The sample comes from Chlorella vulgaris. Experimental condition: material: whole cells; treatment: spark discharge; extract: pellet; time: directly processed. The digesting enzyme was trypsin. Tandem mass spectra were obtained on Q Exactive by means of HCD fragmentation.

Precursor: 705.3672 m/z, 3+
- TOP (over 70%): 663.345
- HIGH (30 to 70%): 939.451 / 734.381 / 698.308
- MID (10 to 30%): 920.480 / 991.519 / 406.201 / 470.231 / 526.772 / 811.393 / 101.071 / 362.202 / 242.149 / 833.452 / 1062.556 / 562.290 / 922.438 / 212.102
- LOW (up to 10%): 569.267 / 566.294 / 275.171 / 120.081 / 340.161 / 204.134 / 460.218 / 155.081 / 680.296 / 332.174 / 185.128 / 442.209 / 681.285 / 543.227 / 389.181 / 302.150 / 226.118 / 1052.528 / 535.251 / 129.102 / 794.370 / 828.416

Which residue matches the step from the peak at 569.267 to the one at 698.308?
Gap of 129.041 observed, consistent with residue mass 129.043 for glutamate (E).

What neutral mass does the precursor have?
Using (m/z − 1.00728) × 3, the mass is 2113.080 Da.

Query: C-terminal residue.
K = lysine.

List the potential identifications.
1. NPQTGAELQIAASVAPGFSAGK (0.95)

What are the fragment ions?
y7 at 663.35 | b9 at 939.45 | y8 at 734.38 | b7 at 698.31 | y10 at 920.48 | y11 at 991.52 | b8 at 811.39 | imm Q at 101.07 | y4 at 362.20 | LQ internal at 242.15 | y9 at 833.45 | y12 at 1062.56 | b2 at 212.10 | b6 at 569.27 | y6 at 566.29 | y3 at 275.17 | imm F at 120.08 | b3 at 340.16 | y2 at 204.13 | PGFSA internal at 460.22 | PG internal at 155.08 | b7-H2O at 680.30 | y7^2 at 332.17 | IA internal at 185.13 | b7-NH3 at 681.29 | PGFS internal at 389.18 | PGF internal at 302.15 | PQ internal at 226.12 | b10 at 1052.53 | y1-H2O at 129.10 | b8-NH3 at 794.37